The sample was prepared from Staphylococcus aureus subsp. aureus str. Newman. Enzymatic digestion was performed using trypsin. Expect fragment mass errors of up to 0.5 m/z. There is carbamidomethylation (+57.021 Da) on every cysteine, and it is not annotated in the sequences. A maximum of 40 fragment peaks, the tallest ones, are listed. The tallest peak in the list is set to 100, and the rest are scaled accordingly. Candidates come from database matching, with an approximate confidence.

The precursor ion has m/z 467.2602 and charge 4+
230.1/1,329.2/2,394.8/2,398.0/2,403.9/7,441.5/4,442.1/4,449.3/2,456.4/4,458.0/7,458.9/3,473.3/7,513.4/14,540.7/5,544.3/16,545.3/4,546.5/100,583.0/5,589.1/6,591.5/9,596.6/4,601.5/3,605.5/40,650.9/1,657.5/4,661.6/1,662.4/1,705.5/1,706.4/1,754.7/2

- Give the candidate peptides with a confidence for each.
  TKVTREEVEHIANLAR - almost certain, 99%

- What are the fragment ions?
    329.2 b3
  473.3 y4
  513.4 y13^3
  544.3 y5
  545.3 y5 iso1
  546.5 y14^3
  605.5 b10^2
  657.5 y6

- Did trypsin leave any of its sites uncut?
  Yes, 2: after K2 and R5.

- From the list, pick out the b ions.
  b3 and b10.

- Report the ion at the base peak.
  Peak at m/z 546.5, assigned y14^3: the last 14 residues (VTREEVEHIANLAR), charge 3+.

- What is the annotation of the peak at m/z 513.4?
  Ion y13^3 is the peak at m/z 513.4: the last 13 residues (TREEVEHIANLAR), charge 3+.